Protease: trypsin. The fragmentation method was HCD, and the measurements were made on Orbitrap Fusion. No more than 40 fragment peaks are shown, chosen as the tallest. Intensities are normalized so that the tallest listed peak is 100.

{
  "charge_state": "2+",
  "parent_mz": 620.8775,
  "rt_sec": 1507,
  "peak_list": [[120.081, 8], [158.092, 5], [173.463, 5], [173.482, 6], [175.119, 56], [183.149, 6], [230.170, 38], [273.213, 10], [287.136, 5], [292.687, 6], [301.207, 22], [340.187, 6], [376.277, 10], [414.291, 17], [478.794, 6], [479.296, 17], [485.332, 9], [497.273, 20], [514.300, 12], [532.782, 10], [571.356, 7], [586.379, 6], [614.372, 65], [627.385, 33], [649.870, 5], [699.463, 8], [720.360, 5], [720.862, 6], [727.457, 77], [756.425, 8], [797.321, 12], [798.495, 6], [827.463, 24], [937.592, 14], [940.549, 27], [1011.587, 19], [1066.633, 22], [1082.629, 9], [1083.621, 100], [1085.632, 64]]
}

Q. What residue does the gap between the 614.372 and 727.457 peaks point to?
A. For a gap of 113.085, the match is leucine or isoleucine (L/I), with residue mass 113.084.

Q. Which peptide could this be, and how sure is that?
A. {"[TMT6plex]-ALAELPLER": "99%"}

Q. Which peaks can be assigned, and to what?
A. 175.119 y(1) +R, 514.300 y(4) +PLE, 627.385 y(5) +L, 756.425 y(6) +E, 827.463 y(7) +A, 940.549 y(8) +L, 301.207 b(1) +[TMT6plex]-A, 414.291 b(2) +L, 485.332 b(3) +A, 614.372 b(4) +E, 727.457 b(5) +L, 937.592 b(7) +PL, 1066.633 b(8) +E, 158.092 y(1)-17, 287.136 y(2)-17, 497.273 y(4)-17, 273.213 a(1), 586.379 a(4), 699.463 a(5), 340.187 ELP internal, 230.170 intact tag

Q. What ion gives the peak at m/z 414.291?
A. m/z 414.291 = b(2); the first 2 residues (AL), charge 1+.

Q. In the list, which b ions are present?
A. b1, b2, b3, b4, b5, b7 and b8.

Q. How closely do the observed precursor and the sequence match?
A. The calculated m/z comes out at 620.8768, for an error of +1.2 ppm.

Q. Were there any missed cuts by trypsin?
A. Missed sites: 0.